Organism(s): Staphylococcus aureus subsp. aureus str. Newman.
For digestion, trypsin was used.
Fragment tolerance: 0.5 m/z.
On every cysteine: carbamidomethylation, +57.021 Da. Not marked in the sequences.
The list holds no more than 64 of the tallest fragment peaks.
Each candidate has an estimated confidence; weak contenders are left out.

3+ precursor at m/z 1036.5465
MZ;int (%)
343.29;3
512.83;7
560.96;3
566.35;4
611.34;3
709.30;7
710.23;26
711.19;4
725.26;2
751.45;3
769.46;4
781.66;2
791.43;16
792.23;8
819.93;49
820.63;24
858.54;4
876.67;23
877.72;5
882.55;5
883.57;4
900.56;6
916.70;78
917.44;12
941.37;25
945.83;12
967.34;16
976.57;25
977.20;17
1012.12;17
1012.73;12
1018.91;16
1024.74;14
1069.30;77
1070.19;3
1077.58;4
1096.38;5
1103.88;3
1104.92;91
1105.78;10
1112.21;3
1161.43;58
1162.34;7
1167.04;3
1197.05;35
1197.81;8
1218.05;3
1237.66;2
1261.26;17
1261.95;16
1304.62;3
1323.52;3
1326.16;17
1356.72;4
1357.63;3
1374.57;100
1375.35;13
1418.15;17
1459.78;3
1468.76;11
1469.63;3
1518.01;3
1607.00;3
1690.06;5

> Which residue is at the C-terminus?
R (arginine).

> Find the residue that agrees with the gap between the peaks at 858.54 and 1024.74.
The spacing of 166.20 matches arginine (R) with a heavy SILAC label, whose residue mass is 166.11.

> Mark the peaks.
y8 858.54, y9 1024.74, y9²⁺ 512.83, y13²⁺ 710.23, y14²⁺ 791.43, y15²⁺ 819.93, y16²⁺ 876.67, y17²⁺ 941.37, y18²⁺ 976.57, y19²⁺ 1012.12, y20²⁺ 1069.30, y21²⁺ 1104.92, y22²⁺ 1161.43, y23²⁺ 1197.05, y24²⁺ 1261.26, y25²⁺ 1326.16, y26²⁺ 1374.57, y26³⁺ 916.70, y27²⁺ 1418.15, y27³⁺ 945.83, y28²⁺ 1468.76, b9 900.56, b14 1356.72, b4-H2O 343.29, b8-H2O 769.46, b9-H2O 882.55, b14 isotope 1357.63

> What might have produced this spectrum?
TATSPEEALANAAEIGYPVVVR[+10.0083]PSYVLGGR[+10.0083], 99%

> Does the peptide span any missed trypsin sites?
None.

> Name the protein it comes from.
Carbamoyl phosphate synthase large chain (carB, A6QGA4), residues 686 to 715.